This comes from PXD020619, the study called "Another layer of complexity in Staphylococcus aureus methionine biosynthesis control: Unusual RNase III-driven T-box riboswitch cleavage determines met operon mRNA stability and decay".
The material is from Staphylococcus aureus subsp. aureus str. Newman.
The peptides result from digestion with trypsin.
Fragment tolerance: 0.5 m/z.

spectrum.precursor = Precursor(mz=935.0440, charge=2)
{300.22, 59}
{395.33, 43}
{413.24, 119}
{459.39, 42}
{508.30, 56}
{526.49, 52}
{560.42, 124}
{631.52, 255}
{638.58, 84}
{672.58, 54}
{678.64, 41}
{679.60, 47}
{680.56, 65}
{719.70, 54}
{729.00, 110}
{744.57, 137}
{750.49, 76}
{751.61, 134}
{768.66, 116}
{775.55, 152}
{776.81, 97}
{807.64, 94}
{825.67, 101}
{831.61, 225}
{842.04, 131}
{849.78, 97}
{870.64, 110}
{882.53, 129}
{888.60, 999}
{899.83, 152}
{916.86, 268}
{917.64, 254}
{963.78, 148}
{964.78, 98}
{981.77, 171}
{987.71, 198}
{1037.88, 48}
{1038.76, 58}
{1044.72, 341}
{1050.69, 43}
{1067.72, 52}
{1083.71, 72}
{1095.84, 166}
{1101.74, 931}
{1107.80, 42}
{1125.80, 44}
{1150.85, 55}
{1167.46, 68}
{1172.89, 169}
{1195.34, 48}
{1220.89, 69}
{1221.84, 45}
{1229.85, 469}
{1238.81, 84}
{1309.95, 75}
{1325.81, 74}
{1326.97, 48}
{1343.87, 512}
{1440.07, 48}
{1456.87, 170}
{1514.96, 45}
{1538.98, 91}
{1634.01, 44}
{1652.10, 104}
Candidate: SVLIINGAGGVGSIATQIAK
Confidence in the match: 0.99
Modifications: none | Molecular formula: C82H145N23O26 | Share of listed intensity explained: 81% | Backbone bonds with an ion: 17 of 19 | Organism: Staphylococcus aureus | Observed mass: 1868.073 Da
Peak identities: b3 = 300.22 | b4-18 = 395.33 | b4 = 413.24 | y4 = 459.39 | b5 = 526.49 | y5 = 560.42 | y6 = 631.52 | y15^2+ = 672.58 | b7-18 = 679.60 | b7-17 = 680.56 | y16^2+ = 729.00 | y7 = 744.57 | b8-18 = 750.49 | b8-17 = 751.61 | b8 = 768.66 | y17-18^2+ = 776.81 | b9-18 = 807.64 | b9 = 825.67 | y8 = 831.61 | y18^2+ = 842.04 | y9-18 = 870.64 | b10 = 882.53 | y9 = 888.60 | b11-18 = 963.78 | b11-18 13C = 964.78 | b11 = 981.77 | y10 = 987.71 | b12 = 1038.76 | y11 = 1044.72 | y12-18 = 1083.71 | y12 = 1101.74 | b13-18 = 1107.80 | b13 = 1125.80 | y13 = 1172.89 | b14-18 = 1220.89 | y14 = 1229.85 | b14 = 1238.81 | b15 = 1309.95 | y15-18 = 1325.81 | y15-18 13C = 1326.97 | y15 = 1343.87 | y16 = 1456.87 | b17 = 1538.98 | b18-18 = 1634.01 | b18 = 1652.10